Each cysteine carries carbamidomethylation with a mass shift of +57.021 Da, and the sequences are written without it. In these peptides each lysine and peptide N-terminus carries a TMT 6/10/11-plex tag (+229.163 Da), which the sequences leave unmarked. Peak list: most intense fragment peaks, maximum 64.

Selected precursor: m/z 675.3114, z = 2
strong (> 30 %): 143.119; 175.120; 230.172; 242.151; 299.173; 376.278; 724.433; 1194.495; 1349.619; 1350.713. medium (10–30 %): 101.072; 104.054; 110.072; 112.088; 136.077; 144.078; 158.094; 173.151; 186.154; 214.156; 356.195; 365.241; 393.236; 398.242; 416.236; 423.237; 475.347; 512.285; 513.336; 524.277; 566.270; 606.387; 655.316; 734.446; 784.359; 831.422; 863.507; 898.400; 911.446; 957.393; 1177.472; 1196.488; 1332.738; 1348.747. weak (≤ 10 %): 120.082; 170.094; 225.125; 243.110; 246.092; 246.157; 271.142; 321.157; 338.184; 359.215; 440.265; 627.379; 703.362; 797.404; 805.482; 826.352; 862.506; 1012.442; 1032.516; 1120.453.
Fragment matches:
| m/z | ion |
|---|---|
| 230.172 | tag ion |
| 1349.619 | p |
| 175.120 | y1 |
| 136.077 | immonium Y |
| 784.359 | b4 |
| 393.236 | b1 |
| 524.277 | b2 |
| 158.094 | y1-17 |
| 112.088 | immonium R-17 |
| 898.400 | b5 |
| 957.393 | y7 |
| 655.316 | b3 |
| 365.241 | a1 |
| 566.270 | y4 |
| 104.054 | immonium M |
| 1012.442 | b6 |
| 321.157 | y2-17 |
| 338.184 | y2 |
| 826.352 | y6 |
Candidate sequences:
1. YMMENNYR - secure, 99%
Formula: C55[13C]4H89N14[15N]O17S2 | Calculated mass: 1348.6107 Da | Matched intensity: 36% | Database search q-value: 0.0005 | Protein match: ADP-L-glycero-D-manno-heptose-6-epimerase (hldD, Q0KDH0) | Precursor neutral mass: 1348.608 Da | Order not fixed by the main ion series: none

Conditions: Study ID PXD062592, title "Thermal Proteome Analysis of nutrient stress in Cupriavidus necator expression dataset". The sample under study is from Cupriavidus necator H16. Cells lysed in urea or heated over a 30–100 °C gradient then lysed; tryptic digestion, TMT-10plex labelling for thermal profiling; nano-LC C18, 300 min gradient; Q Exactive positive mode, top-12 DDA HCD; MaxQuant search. Sample details: strain: H16; material: cells. Protein cleavage by trypsin. What were the spectra measured on? Q Exactive. Processing: isotope clusters collapsed and converted to charge 1; other peaks left as measured.